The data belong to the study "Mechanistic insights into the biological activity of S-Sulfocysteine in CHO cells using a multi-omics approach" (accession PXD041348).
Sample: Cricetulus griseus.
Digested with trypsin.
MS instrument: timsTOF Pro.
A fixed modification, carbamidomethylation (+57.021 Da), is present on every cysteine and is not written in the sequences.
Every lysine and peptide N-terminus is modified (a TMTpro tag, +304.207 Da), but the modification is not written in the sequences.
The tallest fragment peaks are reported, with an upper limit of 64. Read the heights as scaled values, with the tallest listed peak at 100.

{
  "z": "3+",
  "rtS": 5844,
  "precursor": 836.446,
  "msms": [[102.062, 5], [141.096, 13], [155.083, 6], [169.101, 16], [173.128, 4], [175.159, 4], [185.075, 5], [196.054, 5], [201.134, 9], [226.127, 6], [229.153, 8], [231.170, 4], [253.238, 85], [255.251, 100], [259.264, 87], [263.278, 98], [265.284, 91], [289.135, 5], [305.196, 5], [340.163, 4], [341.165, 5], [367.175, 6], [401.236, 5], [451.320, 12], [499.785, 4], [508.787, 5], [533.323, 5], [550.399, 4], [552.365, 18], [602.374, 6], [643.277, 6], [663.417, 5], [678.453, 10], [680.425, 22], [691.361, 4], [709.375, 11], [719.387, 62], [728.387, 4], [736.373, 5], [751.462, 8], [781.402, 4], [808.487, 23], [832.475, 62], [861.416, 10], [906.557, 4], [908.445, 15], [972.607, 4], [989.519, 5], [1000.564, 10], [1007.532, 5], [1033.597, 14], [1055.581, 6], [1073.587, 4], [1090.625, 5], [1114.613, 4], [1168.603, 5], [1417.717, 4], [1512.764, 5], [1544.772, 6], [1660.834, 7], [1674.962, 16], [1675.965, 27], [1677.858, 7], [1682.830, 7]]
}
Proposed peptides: {"DLADLPAGGSDTGPQGAQTK": 0.99}
Modified residues: only the fixed ones | Molecular formula: C94[13C]14H177N25[15N]4O38 | Monoisotopic mass: 2506.3160 Da | Explained intensity: 27% | Cleavages seen: 12 of 19 | Source protein: Sodium-coupled neutral amino acid transporter 10 isoform X1 (Slc38a10, A0A9J7GF14) | Location: 808-827 | Species: Cricetulus griseus | Order not fixed by the main ion series: D1-L2, A3-D4, P6-A7, S10-T12, P14-Q15
Assigned peaks: y1 (451.32); y2 (552.37); y3 (680.43); y4 (751.46); y5 (808.49); y7 (1033.60); y8 (1090.63); b2 (533.32); b4 (719.39); b5 (832.48); b7 (1000.56); b9 (1114.61); b12 (1417.72); y7-NH3 2+ (508.79); y8-NH3 (1073.59); y14-NH3 2+ (781.40); b15-NH3 (1682.83); int GPQG (340.16)